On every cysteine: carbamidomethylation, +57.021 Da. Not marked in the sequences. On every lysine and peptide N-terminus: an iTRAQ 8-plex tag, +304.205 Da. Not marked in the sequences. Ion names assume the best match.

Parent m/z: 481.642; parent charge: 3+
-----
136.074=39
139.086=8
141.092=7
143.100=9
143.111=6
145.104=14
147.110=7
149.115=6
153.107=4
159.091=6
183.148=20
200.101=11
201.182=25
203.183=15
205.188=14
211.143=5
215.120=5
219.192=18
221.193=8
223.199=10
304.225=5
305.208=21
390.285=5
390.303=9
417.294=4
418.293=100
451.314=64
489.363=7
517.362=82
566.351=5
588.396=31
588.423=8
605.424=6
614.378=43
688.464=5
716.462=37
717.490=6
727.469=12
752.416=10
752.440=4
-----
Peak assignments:
y(1)	451.314
y(2)	614.378
y(3)	727.469
b(1)	418.293
b(2)	517.362
b(3)	588.396
b(4)	716.462
a(1)	390.303
a(2)	489.363
a(4)	688.464
int(AQ)	200.101
immonium Y	136.074
tag ion	305.208
Best candidate: LVAQLYK (prob. 99%)
Modified residues: only the fixed ones | Molecular formula: C54[13C]14H115N15[15N]2O16 | Calculated mass: 1441.9118 Da | Intensity explained: 66% | Observed mass: 1441.904 Da | Order not fixed by the main ion series: none

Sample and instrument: Taxonomy: Felis catus. The digesting enzyme was trypsin. Acquisition instrument: TripleTOF 5600.